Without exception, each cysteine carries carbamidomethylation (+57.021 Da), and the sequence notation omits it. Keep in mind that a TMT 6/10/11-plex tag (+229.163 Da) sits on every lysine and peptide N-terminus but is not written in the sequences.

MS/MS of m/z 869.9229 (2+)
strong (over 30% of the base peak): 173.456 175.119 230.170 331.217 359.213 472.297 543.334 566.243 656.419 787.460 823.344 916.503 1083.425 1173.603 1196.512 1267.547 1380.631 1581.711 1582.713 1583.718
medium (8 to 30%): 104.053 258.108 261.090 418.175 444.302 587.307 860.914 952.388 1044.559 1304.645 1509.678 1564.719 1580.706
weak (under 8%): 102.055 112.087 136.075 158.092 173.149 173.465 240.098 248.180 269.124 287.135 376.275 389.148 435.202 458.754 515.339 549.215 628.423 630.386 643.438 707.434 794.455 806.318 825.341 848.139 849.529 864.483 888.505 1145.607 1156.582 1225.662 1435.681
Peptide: ELALMEQEMMER (confidence 99%)
Elemental formula: C69[13C]4H124N17[15N]O24S3; Error: +0.6 ppm; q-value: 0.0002; Source protein: DPY30 domain-containing protein 1 (DYDC1, Q8WWB3); Location: 62-73; Protein's organism: Homo sapiens; Order not shown by the fragments: none
Peak labels: {"102.06": "Imm-E", "104.05": "Imm-M", "112.09": "Imm-R-NH3", "158.09": "y1-NH3", "175.12": "y1", "230.17": "cleaved tag", "240.10": "internal-EQ-H2O", "258.11": "internal-EQ", "261.09": "internal-ME", "287.14": "y2-NH3", "331.22": "a1", "359.21": "b1", "389.15": "internal-MEQ", "418.18": "y3-NH3", "435.20": "y3", "444.30": "a2", "472.30": "b2", "515.34": "a3", "543.33": "b3", "549.22": "y4-NH3", "566.24": "y4", "628.42": "a4", "656.42": "b4", "787.46": "b5", "806.32": "y6-NH3", "823.34": "y6", "860.91": "prec-H2O(2+)", "888.51": "a6", "916.50": "b6", "952.39": "y7", "1044.56": "b7", "1083.43": "y8", "1145.61": "a8", "1156.58": "b8-NH3", "1173.60": "b8", "1196.51": "y9", "1267.55": "y10", "1304.65": "b9", "1380.63": "y11", "1435.68": "b10", "1564.72": "b11"}

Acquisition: The material is from Homo sapiens. Sperm proteins digested with trypsin; label-free LC-MS/MS proteomics and analysis of lysine modifications (trimethyl, butyryl, propionyl, malonyl). Sample details: material: sperm from semen; clinical group: normal. Digestion enzyme: trypsin. Which instrument and fragmentation? Orbitrap Fusion and HCD.